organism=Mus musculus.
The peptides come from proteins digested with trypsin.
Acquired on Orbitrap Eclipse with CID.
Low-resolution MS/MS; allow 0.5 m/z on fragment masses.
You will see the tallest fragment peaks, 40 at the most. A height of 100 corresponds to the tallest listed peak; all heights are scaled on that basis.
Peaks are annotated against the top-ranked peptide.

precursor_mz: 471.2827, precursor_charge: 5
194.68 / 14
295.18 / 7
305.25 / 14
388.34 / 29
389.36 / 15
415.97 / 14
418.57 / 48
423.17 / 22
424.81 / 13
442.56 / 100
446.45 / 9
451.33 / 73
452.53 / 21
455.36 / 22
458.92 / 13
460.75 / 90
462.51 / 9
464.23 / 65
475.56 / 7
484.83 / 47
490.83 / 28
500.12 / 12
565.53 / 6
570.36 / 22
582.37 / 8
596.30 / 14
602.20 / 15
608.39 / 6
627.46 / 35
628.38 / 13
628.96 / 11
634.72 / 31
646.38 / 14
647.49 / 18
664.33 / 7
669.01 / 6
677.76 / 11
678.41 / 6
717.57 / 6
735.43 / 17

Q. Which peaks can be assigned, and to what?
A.
y2++: 442.56
y1: 451.33
y1 isotope: 452.53
y3++: 500.12
b7++: 570.36
y10+++: 608.39
b8++: 627.46
b11+++: 634.72
b3: 646.38
b9-H2O++: 669.01
b9++: 677.76
b10++: 735.43

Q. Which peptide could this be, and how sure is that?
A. (tmtpro)-ILDWHVANTDK(tmtpro)K(tmtpro)
Probability correct: 0.99

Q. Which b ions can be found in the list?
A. b3, b7, b8, b9, b10 and b11.

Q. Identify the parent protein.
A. Transaldolase (Taldo1, Q93092), residues 193 to 204.